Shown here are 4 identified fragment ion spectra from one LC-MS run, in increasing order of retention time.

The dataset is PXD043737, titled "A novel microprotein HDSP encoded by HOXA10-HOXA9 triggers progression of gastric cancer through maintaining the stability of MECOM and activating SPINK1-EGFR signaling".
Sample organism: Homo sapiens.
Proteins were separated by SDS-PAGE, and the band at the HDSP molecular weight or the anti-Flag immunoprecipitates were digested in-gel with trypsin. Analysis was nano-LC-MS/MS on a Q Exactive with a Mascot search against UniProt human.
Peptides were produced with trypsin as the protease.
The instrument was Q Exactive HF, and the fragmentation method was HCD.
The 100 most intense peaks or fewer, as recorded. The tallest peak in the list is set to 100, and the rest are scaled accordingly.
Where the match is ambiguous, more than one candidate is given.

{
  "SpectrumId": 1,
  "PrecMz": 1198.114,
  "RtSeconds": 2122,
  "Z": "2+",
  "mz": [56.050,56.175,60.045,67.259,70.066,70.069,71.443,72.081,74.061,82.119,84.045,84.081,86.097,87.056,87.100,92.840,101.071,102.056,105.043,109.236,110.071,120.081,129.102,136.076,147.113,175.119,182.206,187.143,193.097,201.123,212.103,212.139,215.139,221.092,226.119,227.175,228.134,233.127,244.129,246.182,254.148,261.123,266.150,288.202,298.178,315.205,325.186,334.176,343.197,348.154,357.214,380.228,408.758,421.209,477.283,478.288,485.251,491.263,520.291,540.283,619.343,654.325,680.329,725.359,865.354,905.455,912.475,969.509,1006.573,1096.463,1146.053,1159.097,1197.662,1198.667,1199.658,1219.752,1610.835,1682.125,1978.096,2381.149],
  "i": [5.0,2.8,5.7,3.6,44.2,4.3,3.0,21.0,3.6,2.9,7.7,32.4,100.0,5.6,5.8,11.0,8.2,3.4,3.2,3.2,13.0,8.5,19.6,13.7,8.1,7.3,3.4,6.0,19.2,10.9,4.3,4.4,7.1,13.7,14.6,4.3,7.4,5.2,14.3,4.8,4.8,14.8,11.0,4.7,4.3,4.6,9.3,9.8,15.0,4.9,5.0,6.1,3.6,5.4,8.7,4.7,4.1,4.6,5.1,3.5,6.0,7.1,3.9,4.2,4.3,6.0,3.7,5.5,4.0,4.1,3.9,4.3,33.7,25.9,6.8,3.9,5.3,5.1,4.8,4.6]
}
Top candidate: DKVLTAEELNAAQTSVAYGC[Propionamide]IK (0.90)
Mods: propionamide on C20 | Chemical formula: C103H171N27O36S | Bonds covered: 6 of 21 | Species: Homo sapiens | Order not fixed by the main ion series: D1-K2, L4-V16, G19-I21
Explained peaks:
ion	m/z
imm. S	60.05
imm. V	72.08
imm. T	74.06
imm. E-H2O	84.05
imm. K-NH3	84.08
imm. L/I	86.10
imm. N	87.06
imm. L/I 13C	87.10
imm. Q	101.07
imm. E	102.06
y1-H2O	129.10
imm. Y	136.08
y1	147.11
b2-H2O	226.12
b2	244.13
a3	315.21
b3-H2O	325.19
int(VAY)	334.18
b3	343.20
int(SVAY)	421.21
y4	491.26
y5	654.33
y6	725.36

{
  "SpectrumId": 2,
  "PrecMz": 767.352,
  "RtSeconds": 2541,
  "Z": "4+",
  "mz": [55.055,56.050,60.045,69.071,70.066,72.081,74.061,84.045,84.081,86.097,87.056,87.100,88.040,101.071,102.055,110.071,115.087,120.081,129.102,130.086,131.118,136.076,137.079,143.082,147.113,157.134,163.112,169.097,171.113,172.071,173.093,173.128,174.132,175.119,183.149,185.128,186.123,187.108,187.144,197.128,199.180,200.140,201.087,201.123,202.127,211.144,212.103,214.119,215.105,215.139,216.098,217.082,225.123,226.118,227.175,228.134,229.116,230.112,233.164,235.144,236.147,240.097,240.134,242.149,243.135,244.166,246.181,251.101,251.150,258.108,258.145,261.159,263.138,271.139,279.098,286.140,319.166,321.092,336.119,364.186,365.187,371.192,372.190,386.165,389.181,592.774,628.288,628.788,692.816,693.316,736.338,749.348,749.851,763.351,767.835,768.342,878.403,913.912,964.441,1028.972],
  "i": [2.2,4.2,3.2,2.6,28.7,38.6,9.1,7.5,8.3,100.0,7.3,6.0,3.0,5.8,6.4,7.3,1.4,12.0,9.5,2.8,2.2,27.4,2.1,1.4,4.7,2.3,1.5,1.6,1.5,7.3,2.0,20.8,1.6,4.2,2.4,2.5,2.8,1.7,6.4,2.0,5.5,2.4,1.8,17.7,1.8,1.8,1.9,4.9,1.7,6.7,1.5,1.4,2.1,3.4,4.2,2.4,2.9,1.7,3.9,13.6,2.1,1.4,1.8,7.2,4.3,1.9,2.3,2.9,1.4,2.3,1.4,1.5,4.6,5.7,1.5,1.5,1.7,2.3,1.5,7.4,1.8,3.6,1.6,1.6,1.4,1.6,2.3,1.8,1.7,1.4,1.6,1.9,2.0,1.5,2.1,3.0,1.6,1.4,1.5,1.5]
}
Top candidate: SIYVGNVDYGATAEELEAHFHGC[Propionamide]GSVNR (0.90)
Mods: propionamide on C23 | Chemical formula: C132H196N38O45S | Bonds covered: 11 of 27 | Order not fixed by the main ion series: S1-I2, V4-A11, H19-H21, G22-N27
Explained peaks:
ion	m/z
a1	60.05
imm. V	72.08
imm. T	74.06
imm. E-H2O	84.05
imm. L/I	86.10
imm. N	87.06
imm. L/I 13C	87.10
imm. D	88.04
imm. E	102.06
imm. H	110.07
imm. F	120.08
imm. Y	136.08
imm. Y 13C	137.08
int(SV-H2O)	169.10
int(GN)	172.07
int(AT)	173.09
a2	173.13
a2 13C	174.13
y1	175.12
int(NV-CO)	186.12
int(SV)	187.11
int(AE)	201.09
b2	201.12
b2 13C	202.13
int(GAT-H2O)	212.10
int(NV)	214.12
int(EL-CO)	215.14
int(EL-H2O)	225.12
int(GAT)	230.11
int(YV-CO)	235.14
int(YV-CO) 13C	236.15
int(EL)	243.14
int(DY-CO)	251.10
int(YV)	263.14
int(VGN)	271.14
int(DY)	279.10
int(DYG)	336.12
b3	364.19
b3 13C	365.19
int(GNVD)	386.17
y10++	592.77
y11++	628.29
y11++ 13C	628.79
y12++	692.82
y12++ 13C	693.32
y13++	749.35
y13++ 13C	749.85
y7	763.35
y15++	878.40
y16++	913.91
y17++	964.44

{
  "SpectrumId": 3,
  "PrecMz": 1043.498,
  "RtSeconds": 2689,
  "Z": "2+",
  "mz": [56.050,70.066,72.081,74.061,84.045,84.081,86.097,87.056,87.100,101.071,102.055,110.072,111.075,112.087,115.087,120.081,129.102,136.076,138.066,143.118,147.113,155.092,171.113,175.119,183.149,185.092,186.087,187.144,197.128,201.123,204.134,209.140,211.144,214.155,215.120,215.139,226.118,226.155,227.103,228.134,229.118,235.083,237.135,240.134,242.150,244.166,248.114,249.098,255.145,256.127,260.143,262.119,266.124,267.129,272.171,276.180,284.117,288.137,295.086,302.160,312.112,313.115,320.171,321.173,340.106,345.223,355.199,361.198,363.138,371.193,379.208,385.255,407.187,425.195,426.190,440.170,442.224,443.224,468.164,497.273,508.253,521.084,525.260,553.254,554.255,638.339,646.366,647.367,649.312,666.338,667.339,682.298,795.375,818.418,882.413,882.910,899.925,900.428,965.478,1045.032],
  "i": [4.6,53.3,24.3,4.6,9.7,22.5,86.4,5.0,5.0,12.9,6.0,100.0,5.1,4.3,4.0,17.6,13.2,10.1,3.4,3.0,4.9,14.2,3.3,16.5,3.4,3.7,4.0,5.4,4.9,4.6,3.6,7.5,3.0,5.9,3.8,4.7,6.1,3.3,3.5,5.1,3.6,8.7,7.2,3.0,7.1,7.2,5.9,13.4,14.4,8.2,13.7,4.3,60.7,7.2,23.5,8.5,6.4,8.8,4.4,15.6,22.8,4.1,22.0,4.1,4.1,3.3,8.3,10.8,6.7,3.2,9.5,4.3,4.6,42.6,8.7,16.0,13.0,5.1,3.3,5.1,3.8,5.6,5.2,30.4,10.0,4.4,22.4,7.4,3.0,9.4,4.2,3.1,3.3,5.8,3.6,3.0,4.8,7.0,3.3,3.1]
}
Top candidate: IC[Propionamide]HQIEYYFGDFNLPR (0.99)
Mods: propionamide on C2 | Chemical formula: C97H136N24O26S | Bonds covered: 11 of 15 | Species: Homo sapiens | Order not fixed by the main ion series: I1-C2, G10-D11, F12-N13
Explained peaks:
ion	m/z
imm. P	70.07
imm. E-H2O	84.05
imm. L/I	86.10
imm. N	87.06
imm. L/I 13C	87.10
imm. Q	101.07
imm. E	102.06
imm. H	110.07
imm. H 13C	111.08
imm. R-NH3	112.09
imm. F	120.08
imm. Y	136.08
y1	175.12
int(LP-CO)	183.15
int(LP)	211.14
int(QI-CO)	214.16
int(NL)	228.13
int(QI)	242.15
y2-NH3	255.15
a2	260.14
int(FN)	262.12
int(HQ)	266.12
int(HQ) 13C	267.13
y2	272.17
int(C[Propionamide]H-CO)	284.12
b2	288.14
int(C[Propionamide]H)	312.11
int(C[Propionamide]H) 13C	313.12
int(QIE)	371.19
int(HQI)	379.21
y3	385.26
b3-H2O	407.19
b3	425.20
int(C[Propionamide]HQ)	440.17
int(HQIE)	508.25
a4	525.26
b4	553.25
b4 13C	554.26
a5	638.34
y5	646.37
y5 13C	647.37
b5-NH3	649.31
b5	666.34
b5 13C	667.34
b6	795.38
y7	818.42
y14++	899.93
y14++ 13C	900.43
y8	965.48

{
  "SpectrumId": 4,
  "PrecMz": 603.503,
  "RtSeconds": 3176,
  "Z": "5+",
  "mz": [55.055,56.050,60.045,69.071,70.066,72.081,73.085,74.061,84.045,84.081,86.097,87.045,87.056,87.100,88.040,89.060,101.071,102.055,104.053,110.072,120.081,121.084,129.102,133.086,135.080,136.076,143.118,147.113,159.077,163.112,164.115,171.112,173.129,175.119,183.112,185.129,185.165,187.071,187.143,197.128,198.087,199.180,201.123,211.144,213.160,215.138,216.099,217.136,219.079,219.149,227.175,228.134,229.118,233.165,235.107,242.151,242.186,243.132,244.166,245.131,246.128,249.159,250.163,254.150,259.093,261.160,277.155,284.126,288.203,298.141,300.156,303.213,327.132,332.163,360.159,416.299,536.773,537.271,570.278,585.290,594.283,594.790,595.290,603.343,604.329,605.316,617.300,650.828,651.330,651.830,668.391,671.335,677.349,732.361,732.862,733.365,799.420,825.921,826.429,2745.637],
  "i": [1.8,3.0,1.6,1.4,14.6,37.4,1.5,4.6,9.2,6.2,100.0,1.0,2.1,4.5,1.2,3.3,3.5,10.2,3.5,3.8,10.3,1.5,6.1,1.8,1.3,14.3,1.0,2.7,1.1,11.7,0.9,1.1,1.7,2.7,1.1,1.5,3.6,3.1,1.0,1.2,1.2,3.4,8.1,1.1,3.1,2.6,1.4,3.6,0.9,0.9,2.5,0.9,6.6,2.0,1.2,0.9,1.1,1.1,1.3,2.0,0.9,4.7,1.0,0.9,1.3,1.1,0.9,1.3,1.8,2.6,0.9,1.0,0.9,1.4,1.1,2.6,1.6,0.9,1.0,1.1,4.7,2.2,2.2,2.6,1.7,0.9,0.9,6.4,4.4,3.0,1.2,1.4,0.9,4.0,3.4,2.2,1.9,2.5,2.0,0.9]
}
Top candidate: VEESGEHVILGTGELYLDC[Propionamide]VMHDLRK (0.90)
Mods: propionamide on C19 | Chemical formula: C130H209N35O43S2 | Bonds covered: 10 of 25 | Species: Homo sapiens | Order not fixed by the main ion series: V1-E2, E3-L15, C19-V20, H22-D23
Explained peaks:
ion	m/z
imm. S	60.05
imm. V	72.08
imm. V 13C	73.09
y1++	74.06
imm. E-H2O	84.05
imm. K-NH3	84.08
imm. L/I	86.10
imm. L/I 13C	87.10
imm. D	88.04
imm. E	102.06
imm. M	104.05
imm. H	110.07
y1-H2O	129.10
imm. Y	136.08
int(LG-CO)	143.12
y1	147.11
int(GT)	159.08
int(LG)	171.11
int(VI-CO)	185.17
int(GE)	187.07
int(GTG-H2O)	198.09
int(IL-CO)	199.18
a2	201.12
int(VI)	213.16
int(EL-CO)	215.14
int(GTG)	216.10
int(IL)	227.18
b2	229.12
int(EL)	243.13
int(LY-CO)	249.16
int(LY-CO) 13C	250.16
int(EE)	259.09
int(LY)	277.16
int(GEL)	300.16
y2	303.21
y3	416.30
y8++	536.77
y8++ 13C	537.27
y9++	594.28
y9++ 13C	594.79
y9++ 13C2	595.29
b12-H2O++	617.30
y10++	650.83
y10++ 13C	651.33
y10++ 13C2	651.83
y5	668.39
y11++	732.36
y11++ 13C	732.86
y11++ 13C2	733.37
y6	799.42